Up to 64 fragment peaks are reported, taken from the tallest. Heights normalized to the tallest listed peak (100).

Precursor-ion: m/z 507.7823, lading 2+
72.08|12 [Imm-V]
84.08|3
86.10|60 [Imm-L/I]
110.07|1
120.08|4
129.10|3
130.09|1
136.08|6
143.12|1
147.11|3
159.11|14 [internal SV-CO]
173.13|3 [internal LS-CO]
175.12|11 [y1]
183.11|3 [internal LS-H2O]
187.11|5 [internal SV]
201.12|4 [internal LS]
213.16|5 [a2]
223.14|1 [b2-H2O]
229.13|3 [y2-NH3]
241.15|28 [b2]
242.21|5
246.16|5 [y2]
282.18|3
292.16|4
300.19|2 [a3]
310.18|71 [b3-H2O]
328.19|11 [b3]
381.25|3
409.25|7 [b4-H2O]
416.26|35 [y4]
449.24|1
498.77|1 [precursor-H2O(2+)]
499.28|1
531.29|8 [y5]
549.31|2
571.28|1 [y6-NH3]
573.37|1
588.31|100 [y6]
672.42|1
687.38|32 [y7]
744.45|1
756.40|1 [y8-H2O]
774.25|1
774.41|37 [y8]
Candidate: [Formyl]-VLSVGDGIAR
P(correct): 80%
Observed mass: 1013.550 Da

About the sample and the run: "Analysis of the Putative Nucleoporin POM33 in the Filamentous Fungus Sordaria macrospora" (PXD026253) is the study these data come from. Species sampled: Sordaria macrospora. Recorded for this sample: material: mycelium; medium: biomalt maize medium (BMM), liquid; time: 3 days growth; extract: anti-TagRFP-T pulldown, in-gel tryptic digest. Proteins were subjected to digestion with trypsin. Measurements were performed with Q Exactive HF as the instrument. Fragment m/z values are singly charged equivalents where a charge could be assigned, and as recorded otherwise.